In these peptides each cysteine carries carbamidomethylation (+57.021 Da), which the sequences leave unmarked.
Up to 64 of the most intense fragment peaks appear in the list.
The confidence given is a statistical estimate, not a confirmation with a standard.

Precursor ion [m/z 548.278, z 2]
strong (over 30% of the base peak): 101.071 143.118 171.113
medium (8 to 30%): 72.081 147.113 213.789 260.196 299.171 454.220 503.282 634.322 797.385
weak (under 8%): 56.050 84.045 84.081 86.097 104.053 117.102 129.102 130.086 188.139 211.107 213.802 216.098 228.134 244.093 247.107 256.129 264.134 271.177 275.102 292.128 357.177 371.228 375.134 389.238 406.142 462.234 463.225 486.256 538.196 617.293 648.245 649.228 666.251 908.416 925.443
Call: AVQYMNEIK
Assignment confidence: 0.99
Mods: none
Chemical formula: C48H78N12O15S
Explained intensity: 91%
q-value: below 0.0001
Protein match: Elongation factor 2 (CNAG_06840, J9VJJ6)
Location: 648-656
Taxon: Cryptococcus neoformans
Precursor neutral mass: 1094.541 Da
Peak identities: y1 = 147.113, y2 = 260.196, y3 = 389.238, y4 = 503.282, y5 = 634.322, y6 = 797.385, y7 = 925.443, y7++ = 463.225, b2 = 171.113, b3 = 299.171, b4 = 462.234, y1-H2O = 129.102, y1-NH3 = 130.086, y3-H2O = 371.228, y4-NH3 = 486.256, y5-NH3 = 617.293, y7-NH3 = 908.416, y7-H2O++ = 454.220, a2 = 143.118, a3 = 271.177, internal NE-CO = 216.098, internal VQ = 228.134, internal NE = 244.093, internal QY-CO = 264.134, internal QY = 292.128, internal NEI = 357.177, internal MNE = 375.134, internal YMNE = 538.196, immonium V = 72.081, immonium E-H2O = 84.045, immonium K-NH3 = 84.081, immonium L/I = 86.097, immonium Q = 101.071, immonium M = 104.053

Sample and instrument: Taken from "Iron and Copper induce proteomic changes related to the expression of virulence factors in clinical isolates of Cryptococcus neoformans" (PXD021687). Material from Cryptococcus neoformans VNI was analysed. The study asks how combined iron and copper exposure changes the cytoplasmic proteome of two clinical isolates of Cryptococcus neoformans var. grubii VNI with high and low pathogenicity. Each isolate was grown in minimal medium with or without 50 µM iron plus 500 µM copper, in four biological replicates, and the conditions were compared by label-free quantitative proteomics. The sample: strain: clinical isolate 2807 (VNI); material: cytoplasmic protein extract of yeast cells; medium: minimal medium. Cleaved with trypsin. Data were collected on Q Exactive HF.